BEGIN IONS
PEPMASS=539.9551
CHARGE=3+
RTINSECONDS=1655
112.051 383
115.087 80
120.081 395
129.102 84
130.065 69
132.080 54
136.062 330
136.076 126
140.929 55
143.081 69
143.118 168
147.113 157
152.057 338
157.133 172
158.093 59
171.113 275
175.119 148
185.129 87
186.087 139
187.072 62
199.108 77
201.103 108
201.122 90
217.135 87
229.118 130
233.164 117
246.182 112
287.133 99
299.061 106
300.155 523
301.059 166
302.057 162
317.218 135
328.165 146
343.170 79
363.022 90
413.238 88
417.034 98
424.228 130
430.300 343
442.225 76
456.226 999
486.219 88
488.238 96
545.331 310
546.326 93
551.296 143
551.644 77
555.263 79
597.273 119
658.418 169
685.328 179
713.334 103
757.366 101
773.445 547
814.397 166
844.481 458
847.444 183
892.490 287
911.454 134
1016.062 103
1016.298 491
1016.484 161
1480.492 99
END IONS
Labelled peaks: 147.113 y1 +K, 246.182 y2 +V, 317.218 y3 +A, 430.300 y4 +L, 545.331 y5 +D, 658.418 y6 +I, 773.445 y7 +D, 844.481 y8 +A, 186.087 b2 +AN, 287.133 b3 +T, 129.102 y1-H2O, 685.328 b7-H2O, 757.366 b8-NH3, 158.093 a2, 120.081 immonium F
Sequence: ANTPFTAAADIDLAVK 0.99
Modified residues: none; Chemical formula: C72H116N18O24; Cleavages seen: 10 of 15; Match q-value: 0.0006; Source protein: S-layer protein (rsaA, P35828); Location: 178-193; Species: Caulobacter vibrioides; Observed mass: 1616.843 Da
Further peaks fit a co-eluting peptide: LADLLQFTR, 2+, precursor 538.81. Ions: 175.119 y1, 185.129 b2, 300.155 b3, 413.238 b4, 551.296 y4, 892.490 y7

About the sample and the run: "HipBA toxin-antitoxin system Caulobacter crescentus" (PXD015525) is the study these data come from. The sample was taken from Caulobacter vibrioides NA1000. The sample: strain: NA1000; material: cells; genotype: wild type; time: exponential phase; medium: PYE; extract: SCX fraction, IMAC phosphopeptide enrichment. Protease used: trypsin. Acquired on Q Exactive with HCD.